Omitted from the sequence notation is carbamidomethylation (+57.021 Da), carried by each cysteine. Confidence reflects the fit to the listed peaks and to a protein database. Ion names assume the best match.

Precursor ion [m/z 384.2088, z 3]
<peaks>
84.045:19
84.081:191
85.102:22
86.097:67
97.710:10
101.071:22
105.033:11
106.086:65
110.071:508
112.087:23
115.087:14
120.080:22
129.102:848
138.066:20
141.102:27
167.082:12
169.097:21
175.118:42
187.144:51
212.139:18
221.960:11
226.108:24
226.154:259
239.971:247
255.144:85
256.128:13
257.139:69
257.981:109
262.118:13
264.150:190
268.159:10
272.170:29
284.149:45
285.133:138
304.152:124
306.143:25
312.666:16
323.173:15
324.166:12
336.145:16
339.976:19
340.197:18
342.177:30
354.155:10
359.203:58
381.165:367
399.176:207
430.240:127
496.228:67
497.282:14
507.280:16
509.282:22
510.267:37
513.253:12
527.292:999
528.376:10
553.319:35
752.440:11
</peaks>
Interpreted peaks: y_1 (175.118), y_2 (272.170), y_3 (359.203), y_4 (430.240), y_5 (527.292), y_5^2 (264.150), y_7 (752.440), y_9^2 (507.280), b_2 (285.133), b_3 (399.176), b_4 (496.228), b_5^2 (312.666), y_2-17 (255.144), y_3-17 (342.177), y_5-18 (509.282), y_5-17 (510.267), b_3-18 (381.165), b_5-17^2 (304.152), a_2 (257.139), PA-28 internal (141.102), PA internal (169.097), PK internal (226.154), PAS internal (256.128), FN internal (262.118), NPK internal (340.197), immonium K-17 (84.081), immonium H (110.071), immonium R-17 (112.087), immonium F (120.080)
Peptide call: HFNPKPASPR
Reliability: 0.99
Lower-ranked matches: none close
PTMs: none | Intensity explained: 68% | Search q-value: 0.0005 | Neutral mass: 1149.605 Da | Termini: one end was not made by the enzyme | Order not shown by the fragments: none

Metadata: The study covers Homo sapiens and Mus musculus. The sample was digested using trypsin. Analysis was carried out on Q Exactive.